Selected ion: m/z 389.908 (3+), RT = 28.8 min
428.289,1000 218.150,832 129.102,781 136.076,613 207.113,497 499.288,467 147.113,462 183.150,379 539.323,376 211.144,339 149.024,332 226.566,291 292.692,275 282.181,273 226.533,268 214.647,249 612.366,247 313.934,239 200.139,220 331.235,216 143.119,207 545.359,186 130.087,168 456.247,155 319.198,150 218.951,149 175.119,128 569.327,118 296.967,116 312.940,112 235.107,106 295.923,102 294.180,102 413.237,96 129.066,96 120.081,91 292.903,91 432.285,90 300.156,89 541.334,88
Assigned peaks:
* 129.10 = y1-H2O
* 130.09 = y1-NH3
* 147.11 = y1
* 200.14 = b2
* 214.65 = y4^2
* 218.15 = y2
* 282.18 = int PLA
* 300.16 = int ELG
* 331.24 = y3
* 413.24 = int ELGL
* 428.29 = y4
* 499.29 = b5
* 539.32 = y5-NH3
* 612.37 = b6
Best hit: AKELGLQPLAK
Confidence in the match: 99%
Modified residues: none; Molecular formula: C53H94N14O15; Calculated mass: 1166.7023 Da; Share of listed intensity explained: 51%; Residues the ladder does not order: A1-K2, E3-G5

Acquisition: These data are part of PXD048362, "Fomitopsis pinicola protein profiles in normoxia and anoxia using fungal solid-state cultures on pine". Species of origin: Fomitopsis pinicola. The protease here was trypsin. The mass spectrometer used for acquisition was Orbitrap Exploris 480.